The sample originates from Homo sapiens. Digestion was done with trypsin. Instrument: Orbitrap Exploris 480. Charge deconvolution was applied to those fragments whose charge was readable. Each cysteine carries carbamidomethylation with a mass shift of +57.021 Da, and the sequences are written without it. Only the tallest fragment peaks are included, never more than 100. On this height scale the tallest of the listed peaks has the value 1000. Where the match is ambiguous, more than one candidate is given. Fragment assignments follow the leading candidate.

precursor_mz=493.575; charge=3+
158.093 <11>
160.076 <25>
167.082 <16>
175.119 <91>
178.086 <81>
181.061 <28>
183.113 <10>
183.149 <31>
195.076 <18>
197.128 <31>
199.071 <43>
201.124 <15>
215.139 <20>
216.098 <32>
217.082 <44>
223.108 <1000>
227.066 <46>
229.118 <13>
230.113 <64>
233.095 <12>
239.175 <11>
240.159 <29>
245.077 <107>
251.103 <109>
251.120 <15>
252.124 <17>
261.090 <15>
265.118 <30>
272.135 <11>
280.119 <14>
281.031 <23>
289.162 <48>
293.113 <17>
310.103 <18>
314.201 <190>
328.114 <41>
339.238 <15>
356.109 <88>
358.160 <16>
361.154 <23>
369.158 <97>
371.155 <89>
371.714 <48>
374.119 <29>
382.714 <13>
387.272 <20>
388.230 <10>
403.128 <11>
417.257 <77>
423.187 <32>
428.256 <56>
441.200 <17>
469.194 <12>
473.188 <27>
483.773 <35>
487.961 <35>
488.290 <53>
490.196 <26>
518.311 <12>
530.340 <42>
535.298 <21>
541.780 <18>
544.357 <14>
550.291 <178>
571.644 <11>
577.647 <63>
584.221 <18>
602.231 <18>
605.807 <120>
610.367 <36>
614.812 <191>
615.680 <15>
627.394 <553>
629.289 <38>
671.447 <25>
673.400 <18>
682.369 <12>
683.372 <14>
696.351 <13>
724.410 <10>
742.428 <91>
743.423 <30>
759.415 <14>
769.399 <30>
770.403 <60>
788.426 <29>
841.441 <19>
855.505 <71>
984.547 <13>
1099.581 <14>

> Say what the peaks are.
158.09 is y1-NH3; 175.12 is y1; 201.12 is int. LD-CO; 217.08 is int. EN[Deamidated]-CO; 223.11 is a2; 227.07 is int. EN[Deamidated]-H2O; 229.12 is int. LD; 233.10 is b2-H2O; 245.08 is int. EN[Deamidated]; 251.10 is b2; 265.12 is int. YE-CO; 272.14 is y2-NH3; 289.16 is y2; 293.11 is int. YE; 314.20 is y5^2; 339.24 is int. PLK; 356.11 is int. EN[Deamidated]E-H2O; 358.16 is int. N[Deamidated]EL; 371.71 is y6^2; 374.12 is int. EN[Deamidated]E; 417.26 is y3; 428.26 is y7^2; 473.19 is int. N[Deamidated]ELD; 483.77 is y8-H2O^2; 530.34 is y4; 541.78 is y9-NH3^2; 550.29 is y9^2; 605.81 is y10-H2O^2; 610.37 is y5-NH3; 614.81 is y10^2; 627.39 is y5; 696.35 is y11^2; 724.41 is y6-H2O; 855.51 is y7; 984.55 is y8; 1099.58 is y9

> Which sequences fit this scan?
1) SYEN[Deamidated]ELDPLKNR (99%)